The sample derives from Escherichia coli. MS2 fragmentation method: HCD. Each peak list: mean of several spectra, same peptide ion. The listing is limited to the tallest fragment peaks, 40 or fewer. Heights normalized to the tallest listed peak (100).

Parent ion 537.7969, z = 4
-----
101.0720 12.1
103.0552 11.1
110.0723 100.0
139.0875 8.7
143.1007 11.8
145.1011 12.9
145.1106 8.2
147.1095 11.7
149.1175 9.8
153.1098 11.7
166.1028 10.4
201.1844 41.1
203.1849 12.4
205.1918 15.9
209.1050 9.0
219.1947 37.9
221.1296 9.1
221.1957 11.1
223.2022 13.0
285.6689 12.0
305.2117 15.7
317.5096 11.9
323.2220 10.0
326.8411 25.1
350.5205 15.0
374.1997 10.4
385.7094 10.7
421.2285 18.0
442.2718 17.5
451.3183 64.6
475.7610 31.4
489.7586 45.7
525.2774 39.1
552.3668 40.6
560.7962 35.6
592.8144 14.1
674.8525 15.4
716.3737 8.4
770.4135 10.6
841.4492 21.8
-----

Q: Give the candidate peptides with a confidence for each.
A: [+304.2054]-HQAEAHAAIDTFTK[+304.2054] - 99%

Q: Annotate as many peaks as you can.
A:
ion	m/z
imm Q	101.0720
imm H	110.0723
int AH	209.1050
b2²⁺	285.6689
whole tag	305.2117
b6³⁺	326.8411
b7³⁺	350.5205
b8³⁺	374.1997
b4²⁺	385.7094
b5²⁺	421.2285
b1	442.2718
y1	451.3183
b6²⁺	489.7586
b7²⁺	525.2774
y2	552.3668
b8²⁺	560.7962
b10²⁺	674.8525
b11-H2O²⁺	716.3737
b4	770.4135
b5	841.4492

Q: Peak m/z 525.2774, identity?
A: The ion b7²⁺ accounts for m/z 525.2774: the first 7 residues (HQAEAHA), charge 2+.

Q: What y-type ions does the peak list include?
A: y1 and y2.